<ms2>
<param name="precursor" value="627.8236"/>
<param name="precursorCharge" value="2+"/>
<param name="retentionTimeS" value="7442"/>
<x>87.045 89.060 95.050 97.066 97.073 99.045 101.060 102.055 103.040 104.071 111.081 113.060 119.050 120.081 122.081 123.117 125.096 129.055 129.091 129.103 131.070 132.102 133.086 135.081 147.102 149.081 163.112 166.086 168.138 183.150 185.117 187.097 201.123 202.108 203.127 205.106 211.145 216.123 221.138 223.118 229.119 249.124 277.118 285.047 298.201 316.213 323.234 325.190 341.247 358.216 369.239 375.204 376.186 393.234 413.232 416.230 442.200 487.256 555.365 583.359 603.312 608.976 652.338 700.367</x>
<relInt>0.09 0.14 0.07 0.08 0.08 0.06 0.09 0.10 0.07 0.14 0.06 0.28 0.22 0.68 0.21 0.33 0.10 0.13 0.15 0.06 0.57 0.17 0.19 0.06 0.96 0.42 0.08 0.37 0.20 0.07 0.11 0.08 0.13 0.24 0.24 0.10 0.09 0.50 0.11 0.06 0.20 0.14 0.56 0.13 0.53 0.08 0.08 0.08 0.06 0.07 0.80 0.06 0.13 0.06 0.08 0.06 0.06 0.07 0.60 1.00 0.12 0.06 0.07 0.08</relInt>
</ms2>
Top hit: VEFINPIFEF - confident
Modifications: none
Elemental formula: C63H87N11O16
Error: -0.5 ppm
Explained intensity: 19%
Bond coverage: 6 of 9
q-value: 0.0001
Observed mass: 1253.633 Da
Order taken from the database: V1-E2, I4-N5, F8-E9
Peak labels: E immonium = 102.06, F immonium = 120.08, y1+ = 166.09, a2+ = 201.12, b2+ = 229.12, y2-H2O+ = 277.12, b3+ = 376.19, y3+ = 442.20, b5+ = 603.31, y5+ = 652.34, b6+ = 700.37

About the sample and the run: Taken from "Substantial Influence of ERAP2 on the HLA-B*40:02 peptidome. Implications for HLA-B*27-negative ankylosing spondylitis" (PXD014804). Sample origin: Homo sapiens. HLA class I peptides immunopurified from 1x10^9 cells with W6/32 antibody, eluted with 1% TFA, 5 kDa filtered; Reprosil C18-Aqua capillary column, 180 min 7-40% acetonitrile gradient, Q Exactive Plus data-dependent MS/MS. Recorded for this sample: strain: HMy2.C1R transfected with HLA-B*40:02; material: B lymphoblastoid cells; extract: HLA class I-bound peptides (W6/32 immunoaffinity, acid elution). The peptides under study were measured in the absence of a protease digestion step. Fragmentation by HCD.